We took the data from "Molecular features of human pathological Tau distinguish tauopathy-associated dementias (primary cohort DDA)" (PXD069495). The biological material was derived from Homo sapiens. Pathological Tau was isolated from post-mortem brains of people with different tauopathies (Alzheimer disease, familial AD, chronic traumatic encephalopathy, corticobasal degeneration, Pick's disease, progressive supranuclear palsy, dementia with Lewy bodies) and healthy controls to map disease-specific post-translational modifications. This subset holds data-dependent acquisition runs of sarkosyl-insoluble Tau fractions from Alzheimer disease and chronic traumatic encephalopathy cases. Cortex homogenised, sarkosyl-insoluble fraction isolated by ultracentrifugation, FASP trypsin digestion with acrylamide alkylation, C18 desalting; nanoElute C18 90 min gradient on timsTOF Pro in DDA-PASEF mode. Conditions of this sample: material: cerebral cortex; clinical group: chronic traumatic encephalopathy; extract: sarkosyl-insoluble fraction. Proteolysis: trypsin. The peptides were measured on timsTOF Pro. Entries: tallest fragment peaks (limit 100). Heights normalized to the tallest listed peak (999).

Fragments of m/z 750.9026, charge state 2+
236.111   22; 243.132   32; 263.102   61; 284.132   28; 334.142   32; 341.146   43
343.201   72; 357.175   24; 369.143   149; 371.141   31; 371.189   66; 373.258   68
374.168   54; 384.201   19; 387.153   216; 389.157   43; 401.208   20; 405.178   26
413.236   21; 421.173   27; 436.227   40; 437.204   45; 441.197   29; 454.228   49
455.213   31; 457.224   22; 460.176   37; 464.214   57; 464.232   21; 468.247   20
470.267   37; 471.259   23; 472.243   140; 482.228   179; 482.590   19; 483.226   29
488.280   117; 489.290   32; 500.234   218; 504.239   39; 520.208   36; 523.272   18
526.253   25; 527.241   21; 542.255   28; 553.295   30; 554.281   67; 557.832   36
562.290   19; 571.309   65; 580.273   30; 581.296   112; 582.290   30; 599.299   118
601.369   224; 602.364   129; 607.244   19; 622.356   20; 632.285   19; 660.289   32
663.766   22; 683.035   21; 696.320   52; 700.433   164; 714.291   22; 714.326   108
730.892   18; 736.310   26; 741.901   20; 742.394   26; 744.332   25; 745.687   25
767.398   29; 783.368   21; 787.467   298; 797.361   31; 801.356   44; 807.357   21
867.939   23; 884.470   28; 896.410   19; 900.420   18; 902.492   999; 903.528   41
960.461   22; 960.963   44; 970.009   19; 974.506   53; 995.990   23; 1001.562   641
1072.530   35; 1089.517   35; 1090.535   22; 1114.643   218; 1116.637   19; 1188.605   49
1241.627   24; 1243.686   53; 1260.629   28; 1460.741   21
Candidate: EGAELVDSVLDVVR
Assignment confidence: 0.99
Next best: none found
PTMs: none
Formula: C64H109N17O24
Calculated mass: 1499.7831 Da
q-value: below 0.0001
Neutral mass: 1499.791 Da
Specificity: one end was not made by the enzyme
Order not fixed by the main ion series: E1-A3, V12-R14
Peak identities: 902.492 y8; 1001.562 y9; 787.467 y7; 601.369 y5; 1114.643 y10; 500.234 b5; 387.153 b4; 482.228 b5-H2O; 700.433 y6; 369.143 b4-H2O; 472.243 a5; 599.299 b6; 488.280 y4; 581.296 b6-H2O; 714.326 b7; 373.258 y3; 371.189 int GAEL; 571.309 a6; 1243.686 y11; 696.320 b7-H2O; 801.356 b8; 470.267 y4-H2O; 557.832 y10++; 243.132 int EL; 884.470 y8-H2O; 742.394 precursor-NH3++; 471.259 y4-NH3; 413.236 int AELV; 741.901 precursor-H2O++; 622.356 y11++; 900.420 b9